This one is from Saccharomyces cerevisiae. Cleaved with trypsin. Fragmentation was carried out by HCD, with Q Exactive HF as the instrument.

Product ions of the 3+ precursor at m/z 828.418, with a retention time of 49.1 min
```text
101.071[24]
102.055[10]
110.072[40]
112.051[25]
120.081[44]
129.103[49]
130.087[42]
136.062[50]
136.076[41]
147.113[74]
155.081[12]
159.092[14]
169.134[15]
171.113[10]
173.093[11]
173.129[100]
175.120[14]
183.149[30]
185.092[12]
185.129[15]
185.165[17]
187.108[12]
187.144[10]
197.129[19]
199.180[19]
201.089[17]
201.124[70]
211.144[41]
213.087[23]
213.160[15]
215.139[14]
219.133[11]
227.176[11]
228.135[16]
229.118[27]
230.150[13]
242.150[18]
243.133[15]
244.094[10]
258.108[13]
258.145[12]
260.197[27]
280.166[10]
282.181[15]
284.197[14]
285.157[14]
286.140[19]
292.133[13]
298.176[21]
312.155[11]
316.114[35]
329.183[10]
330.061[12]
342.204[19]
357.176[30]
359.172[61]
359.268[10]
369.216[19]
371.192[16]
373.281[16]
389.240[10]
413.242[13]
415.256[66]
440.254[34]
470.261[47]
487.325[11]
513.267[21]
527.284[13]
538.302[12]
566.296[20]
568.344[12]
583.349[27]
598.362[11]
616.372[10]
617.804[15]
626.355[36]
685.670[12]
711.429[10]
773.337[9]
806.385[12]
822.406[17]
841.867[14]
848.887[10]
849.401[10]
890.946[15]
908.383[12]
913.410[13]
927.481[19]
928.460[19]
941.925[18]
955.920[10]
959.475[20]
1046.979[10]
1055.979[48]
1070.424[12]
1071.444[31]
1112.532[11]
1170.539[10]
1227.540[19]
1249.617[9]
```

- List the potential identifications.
  SLLDHHYRPDMTTEEGLDLLK, probability 0.90

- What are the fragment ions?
  102.055 [imm(E)]; 110.072 [imm(H)]; 129.103 [y_1-H2O]; 130.087 [y_1-NH3]; 136.076 [imm(Y)]; 147.113 [y_1]; 173.129 [a_2]; 187.144 [y_3^2]; 201.124 [b_2]; 260.197 [y_2]; 286.140 [internal GLD]; 316.114 [internal EEG]; 342.204 [internal LLD]; 373.281 [y_3]; 538.302 [a_5]; 566.296 [b_5]; 617.804 [b_10^2]; 822.406 [parent-H2O^3]; 848.887 [b_14^2]; 890.946 [y_15^2]; 913.410 [b_15^2]; 941.925 [b_16^2]; 959.475 [y_16^2]; 1046.979 [b_18-H2O^2]; 1055.979 [b_18^2]; 1112.532 [b_19^2]

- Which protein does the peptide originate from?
  Proteasome subunit beta type-4 (PRE1, P22141), residues 142 to 162.

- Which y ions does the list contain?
  y1, y2, y3, y15 and y16.

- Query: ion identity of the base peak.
  m/z 173.129 corresponds to a_2, i.e. the first 2 residues (SL), charge 1+, minus CO.